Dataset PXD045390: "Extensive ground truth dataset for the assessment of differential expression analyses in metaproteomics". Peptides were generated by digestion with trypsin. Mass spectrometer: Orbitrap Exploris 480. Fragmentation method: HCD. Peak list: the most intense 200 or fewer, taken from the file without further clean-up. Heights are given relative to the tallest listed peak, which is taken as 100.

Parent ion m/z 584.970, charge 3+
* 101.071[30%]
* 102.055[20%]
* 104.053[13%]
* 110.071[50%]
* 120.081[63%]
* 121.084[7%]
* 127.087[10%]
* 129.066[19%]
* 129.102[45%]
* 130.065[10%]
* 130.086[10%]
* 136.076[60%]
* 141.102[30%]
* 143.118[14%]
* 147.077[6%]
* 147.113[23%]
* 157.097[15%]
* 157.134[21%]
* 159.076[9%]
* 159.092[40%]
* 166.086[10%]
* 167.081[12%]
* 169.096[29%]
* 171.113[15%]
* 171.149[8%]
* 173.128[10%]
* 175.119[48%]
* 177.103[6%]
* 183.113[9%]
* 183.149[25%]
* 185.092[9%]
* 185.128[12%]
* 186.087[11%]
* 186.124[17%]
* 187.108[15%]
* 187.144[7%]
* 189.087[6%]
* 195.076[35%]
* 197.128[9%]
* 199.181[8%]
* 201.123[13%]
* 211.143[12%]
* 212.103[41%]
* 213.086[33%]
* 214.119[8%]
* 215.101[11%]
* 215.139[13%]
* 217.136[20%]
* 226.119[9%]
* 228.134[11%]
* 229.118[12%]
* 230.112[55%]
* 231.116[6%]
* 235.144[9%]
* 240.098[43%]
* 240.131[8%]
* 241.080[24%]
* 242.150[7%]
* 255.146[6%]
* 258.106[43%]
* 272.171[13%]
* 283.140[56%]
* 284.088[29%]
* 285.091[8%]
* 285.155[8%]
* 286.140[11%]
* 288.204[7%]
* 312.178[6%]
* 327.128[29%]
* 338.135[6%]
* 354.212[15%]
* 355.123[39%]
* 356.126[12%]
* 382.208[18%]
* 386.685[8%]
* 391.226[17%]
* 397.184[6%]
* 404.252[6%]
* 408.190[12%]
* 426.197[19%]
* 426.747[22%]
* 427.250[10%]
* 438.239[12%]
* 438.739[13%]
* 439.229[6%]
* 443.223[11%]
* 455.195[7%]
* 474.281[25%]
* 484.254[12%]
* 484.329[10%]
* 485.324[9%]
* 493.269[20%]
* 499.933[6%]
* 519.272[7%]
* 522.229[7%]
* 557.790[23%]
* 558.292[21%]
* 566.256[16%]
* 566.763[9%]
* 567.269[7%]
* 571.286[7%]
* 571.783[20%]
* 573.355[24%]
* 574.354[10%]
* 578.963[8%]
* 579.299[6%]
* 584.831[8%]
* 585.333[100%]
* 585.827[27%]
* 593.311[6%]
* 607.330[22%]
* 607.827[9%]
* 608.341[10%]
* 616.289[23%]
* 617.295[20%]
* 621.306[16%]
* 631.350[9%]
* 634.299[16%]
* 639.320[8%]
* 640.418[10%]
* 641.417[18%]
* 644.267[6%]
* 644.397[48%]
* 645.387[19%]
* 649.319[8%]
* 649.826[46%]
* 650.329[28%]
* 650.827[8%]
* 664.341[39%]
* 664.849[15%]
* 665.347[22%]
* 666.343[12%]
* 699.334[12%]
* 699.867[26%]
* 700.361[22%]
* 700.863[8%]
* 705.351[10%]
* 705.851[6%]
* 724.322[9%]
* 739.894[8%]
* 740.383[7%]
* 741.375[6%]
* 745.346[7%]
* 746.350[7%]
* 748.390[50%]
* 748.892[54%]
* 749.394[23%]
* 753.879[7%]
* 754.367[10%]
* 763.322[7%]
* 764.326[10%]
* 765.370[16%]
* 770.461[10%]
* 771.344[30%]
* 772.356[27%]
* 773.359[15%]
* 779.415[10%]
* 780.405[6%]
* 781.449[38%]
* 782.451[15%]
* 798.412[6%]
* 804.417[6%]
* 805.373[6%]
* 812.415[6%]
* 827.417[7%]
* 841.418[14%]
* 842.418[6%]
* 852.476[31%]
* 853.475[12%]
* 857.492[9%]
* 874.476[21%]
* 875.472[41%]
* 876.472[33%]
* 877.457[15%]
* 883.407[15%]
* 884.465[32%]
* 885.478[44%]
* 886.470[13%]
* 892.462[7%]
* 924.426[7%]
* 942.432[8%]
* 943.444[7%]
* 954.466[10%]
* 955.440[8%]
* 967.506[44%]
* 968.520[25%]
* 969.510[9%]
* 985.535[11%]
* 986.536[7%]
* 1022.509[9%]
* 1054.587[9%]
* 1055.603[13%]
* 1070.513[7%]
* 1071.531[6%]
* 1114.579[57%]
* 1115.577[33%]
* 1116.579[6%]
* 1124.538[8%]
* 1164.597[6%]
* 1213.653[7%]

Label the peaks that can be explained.
101.07 (a1), 102.06 (imm E), 110.07 (imm H), 120.08 (imm F), 121.08 (imm F 13C), 159.09 (imm W), 175.12 (y1), 230.11 (a2), 231.12 (a2 13C), 240.10 (b2-H2O), 241.08 (b2-NH3), 258.11 (b2), 283.14 (int PAN), 285.16 (int ANV), 288.20 (y2), 338.14 (b3-NH3), 382.21 (int PANV), 391.23 (y6^2+), 408.19 (b4-H2O), 426.20 (b4), 426.75 (y7^2+), 427.25 (y7^2+ 13C), 474.28 (y3), 484.25 (y8^2+), 522.23 (b5-H2O), 557.79 (y9^2+), 558.29 (y9^2+ 13C), 573.36 (y4), 574.35 (y4 13C), 578.96 (prec-H2O^3+), 579.30 (prec-H2O^3+ 13C), 607.33 (y10^2+), 607.83 (y10^2+ 13C), 621.31 (b6-H2O), 639.32 (b6), 644.40 (y5), 664.34 (y11^2+), 664.85 (y11^2+ 13C), 665.35 (y11^2+ 13C2), 699.87 (y12^2+), 739.89 (y13-NH3^2+), 748.39 (y13^2+), 748.89 (y13^2+ 13C), 749.39 (y13^2+ 13C2), 781.45 (y6), 782.45 (y6 13C), 852.48 (y7), 853.48 (y7 13C), 883.41 (b8-H2O), 967.51 (y8), 1114.58 (y9), 1115.58 (y9 13C), 1116.58 (y9 13C2), 1213.65 (y10)

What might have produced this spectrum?
QEPANVFDAHAVWLR (confidence 0.90)

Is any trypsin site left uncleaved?
Zero missed sites.